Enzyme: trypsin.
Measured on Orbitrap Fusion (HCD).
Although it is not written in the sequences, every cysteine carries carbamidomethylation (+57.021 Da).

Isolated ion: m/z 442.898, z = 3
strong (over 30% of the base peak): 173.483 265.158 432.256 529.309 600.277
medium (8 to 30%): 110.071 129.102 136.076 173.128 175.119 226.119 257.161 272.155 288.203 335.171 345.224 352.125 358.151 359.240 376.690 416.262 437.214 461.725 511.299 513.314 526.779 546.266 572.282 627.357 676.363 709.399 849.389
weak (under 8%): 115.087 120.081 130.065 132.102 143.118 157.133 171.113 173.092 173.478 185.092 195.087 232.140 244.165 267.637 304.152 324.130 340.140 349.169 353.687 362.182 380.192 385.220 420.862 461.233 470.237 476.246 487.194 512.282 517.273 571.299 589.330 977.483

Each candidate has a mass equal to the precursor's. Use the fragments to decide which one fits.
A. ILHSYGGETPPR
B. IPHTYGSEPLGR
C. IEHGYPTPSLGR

Candidate C. Matches (b and y ions) = 1 for A, 4 for B and 10 for C.

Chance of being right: 99%
Identified fragments: [(175.119, "y1"), (232.140, "y2"), (345.224, "y3"), (432.256, "y4"), (529.309, "y5"), (265.158, "y5^2+"), (380.192, "b3"), (437.214, "b4"), (600.277, "b5"), (349.169, "b6^2+"), (511.299, "y5-18"), (512.282, "y5-17"), (709.399, "y7-18"), (362.182, "b3-18"), (572.282, "a5"), (143.118, "internal LG-28"), (171.113, "internal LG"), (185.092, "internal PS"), (195.087, "internal HG"), (324.130, "internal EHG"), (358.151, "internal HGY"), (487.194, "internal EHGY"), (110.071, "Imm-H"), (136.076, "Imm-Y")]